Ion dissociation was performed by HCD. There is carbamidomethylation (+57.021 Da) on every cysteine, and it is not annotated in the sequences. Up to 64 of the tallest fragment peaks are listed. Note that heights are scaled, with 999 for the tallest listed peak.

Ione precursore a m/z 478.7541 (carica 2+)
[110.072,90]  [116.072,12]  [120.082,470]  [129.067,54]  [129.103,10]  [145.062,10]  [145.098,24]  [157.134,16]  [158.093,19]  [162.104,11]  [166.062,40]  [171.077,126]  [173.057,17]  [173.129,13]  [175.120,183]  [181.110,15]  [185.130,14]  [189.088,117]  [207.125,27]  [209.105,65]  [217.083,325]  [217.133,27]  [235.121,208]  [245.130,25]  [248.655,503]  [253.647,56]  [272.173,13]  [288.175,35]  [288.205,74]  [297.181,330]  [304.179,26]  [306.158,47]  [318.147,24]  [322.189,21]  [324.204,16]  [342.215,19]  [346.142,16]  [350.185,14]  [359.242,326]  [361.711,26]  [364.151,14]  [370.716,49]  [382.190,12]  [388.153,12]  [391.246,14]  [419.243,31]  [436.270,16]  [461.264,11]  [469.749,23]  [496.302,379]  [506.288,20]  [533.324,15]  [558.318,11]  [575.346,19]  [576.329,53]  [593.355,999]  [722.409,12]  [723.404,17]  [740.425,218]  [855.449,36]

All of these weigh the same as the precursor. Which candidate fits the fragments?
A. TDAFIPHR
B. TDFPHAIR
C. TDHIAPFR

TDFPHAIR, labeled B.

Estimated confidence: 0.99
Marked peaks: 110.072 imm H, 120.082 imm F, 157.134 internal-AI-CO, 158.093 y(1)-NH3, 175.120 y(1), 181.110 internal-HA-CO, 185.130 internal-AI, 189.088 a(2), 207.125 internal-PH-CO, 209.105 internal-HA, 217.083 b(2), 217.133 internal-FP-CO, 235.121 internal-PH, 245.130 internal-FP, 248.655 y(4)++, 288.205 y(2), 297.181 y(5)++, 306.158 internal-PHA, 322.189 internal-HAI, 342.215 y(3)-NH3, 346.142 b(3)-H2O, 359.242 y(3), 364.151 b(3), 370.716 y(6)++, 382.190 internal-FPH, 419.243 internal-PHAI, 469.749 precursor-H2O++, 496.302 y(4), 576.329 y(5)-NH3, 593.355 y(5), 723.404 y(6)-NH3, 740.425 y(6), 855.449 y(7)